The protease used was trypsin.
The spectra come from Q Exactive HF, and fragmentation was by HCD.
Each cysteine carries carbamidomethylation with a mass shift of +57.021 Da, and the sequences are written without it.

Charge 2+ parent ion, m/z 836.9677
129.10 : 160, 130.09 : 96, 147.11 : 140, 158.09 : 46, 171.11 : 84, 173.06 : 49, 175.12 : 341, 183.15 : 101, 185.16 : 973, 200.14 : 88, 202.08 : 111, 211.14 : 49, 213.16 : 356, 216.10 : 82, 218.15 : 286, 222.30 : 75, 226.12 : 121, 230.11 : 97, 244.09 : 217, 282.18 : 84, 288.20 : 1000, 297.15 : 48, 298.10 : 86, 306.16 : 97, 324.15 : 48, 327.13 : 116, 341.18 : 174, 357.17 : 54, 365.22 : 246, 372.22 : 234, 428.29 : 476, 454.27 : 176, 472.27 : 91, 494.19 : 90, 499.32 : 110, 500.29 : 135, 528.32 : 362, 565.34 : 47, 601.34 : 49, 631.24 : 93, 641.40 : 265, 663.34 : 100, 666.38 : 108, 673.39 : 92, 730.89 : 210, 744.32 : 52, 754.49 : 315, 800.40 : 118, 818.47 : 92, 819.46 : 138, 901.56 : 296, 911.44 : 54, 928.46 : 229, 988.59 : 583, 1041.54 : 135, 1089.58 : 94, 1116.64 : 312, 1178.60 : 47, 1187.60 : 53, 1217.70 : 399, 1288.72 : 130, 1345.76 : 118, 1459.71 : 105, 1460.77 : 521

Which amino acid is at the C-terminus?
That is lysine (K).

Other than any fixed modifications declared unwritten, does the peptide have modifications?
Yes, deamidation on N3.

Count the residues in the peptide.
Residues: 15.

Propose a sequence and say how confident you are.
LVN[Deamidated]GATQSFIIRPQK
Est. probability: 99%
Could also be: none

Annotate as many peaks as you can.
- a2, 185.16
- y8, 988.59
- y13, 1460.77
- y10, 1217.70
- y4, 528.32
- b2, 213.16
- y6, 754.49
- y9, 1116.64
- y7, 901.56
- y5, 641.40
- y3, 372.22
- internal-N[Deamidated]GA, 244.09
- y13^2+, 730.89
- y1-H2O, 129.10
- y1, 147.11
- y11, 1288.72
- internal-PQ, 226.12
- y12, 1345.76
- internal-TQ, 230.11
- y1-NH3, 130.09
- y12^2+, 673.39
- internal-QS, 216.10
- internal-N[Deamidated]G, 173.06

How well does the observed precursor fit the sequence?
m/z (calc) = 836.9727; error = -5.9 ppm.

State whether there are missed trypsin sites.
No.

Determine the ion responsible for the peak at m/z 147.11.
That's y1 at m/z 147.11, in other words the last residue (K), charge 1+.

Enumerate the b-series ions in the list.
b2.